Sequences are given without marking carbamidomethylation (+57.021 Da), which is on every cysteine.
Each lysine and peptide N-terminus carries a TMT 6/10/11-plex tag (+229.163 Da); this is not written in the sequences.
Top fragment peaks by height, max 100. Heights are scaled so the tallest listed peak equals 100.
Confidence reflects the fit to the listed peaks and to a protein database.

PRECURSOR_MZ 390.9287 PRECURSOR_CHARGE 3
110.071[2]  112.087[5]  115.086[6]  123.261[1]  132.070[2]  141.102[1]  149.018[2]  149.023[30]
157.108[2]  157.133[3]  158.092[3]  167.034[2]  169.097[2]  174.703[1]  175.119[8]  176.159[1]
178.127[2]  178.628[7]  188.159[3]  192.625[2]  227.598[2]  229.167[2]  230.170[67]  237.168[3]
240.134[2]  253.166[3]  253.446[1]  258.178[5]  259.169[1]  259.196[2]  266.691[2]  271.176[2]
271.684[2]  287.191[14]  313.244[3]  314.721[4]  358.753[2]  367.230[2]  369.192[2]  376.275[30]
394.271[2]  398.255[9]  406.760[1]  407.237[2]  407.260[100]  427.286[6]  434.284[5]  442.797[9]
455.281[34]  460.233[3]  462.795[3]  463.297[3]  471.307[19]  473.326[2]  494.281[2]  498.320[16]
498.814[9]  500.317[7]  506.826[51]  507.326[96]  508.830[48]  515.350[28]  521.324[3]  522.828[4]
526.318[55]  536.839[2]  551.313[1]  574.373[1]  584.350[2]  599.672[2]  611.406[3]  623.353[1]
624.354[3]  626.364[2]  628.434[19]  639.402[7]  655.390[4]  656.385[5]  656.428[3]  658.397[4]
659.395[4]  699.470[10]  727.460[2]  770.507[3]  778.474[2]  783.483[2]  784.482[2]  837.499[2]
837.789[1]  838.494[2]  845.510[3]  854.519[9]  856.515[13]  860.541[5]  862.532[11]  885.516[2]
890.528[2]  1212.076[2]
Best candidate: GPAALRK
Est. probability: 0.99
PTMs: only the fixed ones | Chemical formula: C47[13C]8H97N13[15N]2O12 | Calculated monoisotopic mass: 1169.7650 Da | Error: -0.6 ppm | Protein match: Arginase-1 (Arg1, Q61176) | Residues: 27-33
Annotation:
m/z 376.28: y1
m/z 266.69: y2^2
m/z 358.75: y4^2
m/z 394.27: y5^2
m/z 442.80: y6^2
m/z 287.19: b1
m/z 455.28: b3
m/z 526.32: b4
m/z 639.40: b5
m/z 398.26: b6^2
m/z 515.35: y2-NH3
m/z 258.18: y2-NH3^2
m/z 628.43: y3-NH3
m/z 314.72: y3-NH3^2
m/z 699.47: y4-NH3
m/z 770.51: y5-NH3
m/z 434.28: y6-NH3^2
m/z 778.47: b6-NH3
m/z 259.20: a1
m/z 427.29: a3
m/z 498.32: a4
m/z 611.41: a5
m/z 240.13: int. PAA
m/z 112.09: imm. R-NH3
m/z 230.17: intact tag

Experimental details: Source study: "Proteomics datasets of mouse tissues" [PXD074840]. The sample derives from Mus musculus. Experimental condition: strain: C57BL/6N; sex: male and female mixed in TMT set. Digested with trypsin. Data were collected with HCD fragmentation on Orbitrap Exploris 240.